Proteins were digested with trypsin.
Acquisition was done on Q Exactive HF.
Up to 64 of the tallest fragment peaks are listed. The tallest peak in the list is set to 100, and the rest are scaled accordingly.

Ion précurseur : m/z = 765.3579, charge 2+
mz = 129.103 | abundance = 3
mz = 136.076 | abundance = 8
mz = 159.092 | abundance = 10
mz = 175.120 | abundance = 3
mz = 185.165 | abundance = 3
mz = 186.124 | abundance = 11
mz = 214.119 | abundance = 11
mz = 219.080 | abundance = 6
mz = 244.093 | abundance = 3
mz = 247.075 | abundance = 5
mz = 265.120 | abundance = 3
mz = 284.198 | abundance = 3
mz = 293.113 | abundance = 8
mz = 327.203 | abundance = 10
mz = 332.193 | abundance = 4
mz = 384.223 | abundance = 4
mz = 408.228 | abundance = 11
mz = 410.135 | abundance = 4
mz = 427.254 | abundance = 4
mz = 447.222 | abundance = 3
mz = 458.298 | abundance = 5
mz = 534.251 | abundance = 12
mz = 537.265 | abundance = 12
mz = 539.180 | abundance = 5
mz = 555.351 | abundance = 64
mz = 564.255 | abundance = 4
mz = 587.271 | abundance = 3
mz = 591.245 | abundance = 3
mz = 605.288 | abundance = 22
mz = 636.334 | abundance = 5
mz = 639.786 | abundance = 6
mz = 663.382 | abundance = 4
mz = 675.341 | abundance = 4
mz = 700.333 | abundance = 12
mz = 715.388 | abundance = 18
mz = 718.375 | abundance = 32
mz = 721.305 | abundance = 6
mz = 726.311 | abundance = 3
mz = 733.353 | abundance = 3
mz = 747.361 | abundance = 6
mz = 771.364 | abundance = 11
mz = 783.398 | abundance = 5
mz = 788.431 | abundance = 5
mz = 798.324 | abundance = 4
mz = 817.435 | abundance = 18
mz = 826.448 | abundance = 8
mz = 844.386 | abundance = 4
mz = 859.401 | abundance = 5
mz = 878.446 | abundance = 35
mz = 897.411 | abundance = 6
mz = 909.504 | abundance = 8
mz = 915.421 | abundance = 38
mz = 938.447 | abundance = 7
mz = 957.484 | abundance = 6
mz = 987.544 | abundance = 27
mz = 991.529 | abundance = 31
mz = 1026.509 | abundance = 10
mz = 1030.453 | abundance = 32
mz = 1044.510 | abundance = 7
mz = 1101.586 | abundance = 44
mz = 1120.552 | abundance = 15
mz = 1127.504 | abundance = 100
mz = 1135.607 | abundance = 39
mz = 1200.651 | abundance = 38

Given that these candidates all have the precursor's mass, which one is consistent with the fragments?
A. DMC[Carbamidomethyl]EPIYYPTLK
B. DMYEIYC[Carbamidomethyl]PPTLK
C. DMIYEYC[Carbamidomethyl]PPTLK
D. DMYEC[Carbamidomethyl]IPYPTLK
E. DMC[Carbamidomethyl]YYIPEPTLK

B, that is, DMYEIYC[Carbamidomethyl]PPTLK. Matched b and y ion counts: 2 for A, 8 for B, 5 for C, 6 for D and 2 for E.

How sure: 99%
Peak annotations:
- 129.103: y1-H2O
- 136.076: imm Y
- 219.080: a2
- 247.075: b2
- 410.135: b3
- 458.298: y4
- 539.180: b4
- 555.351: y5
- 715.388: y6
- 878.446: y7
- 991.529: y8
Another precursor seems to contribute: NVIVNGLVLASDGQK (2+), giving b2 214.119, b3 327.203, y3 332.193, y4 447.222, y5 534.251, y6 605.288, y7 718.375, y10 987.544, y11 1101.586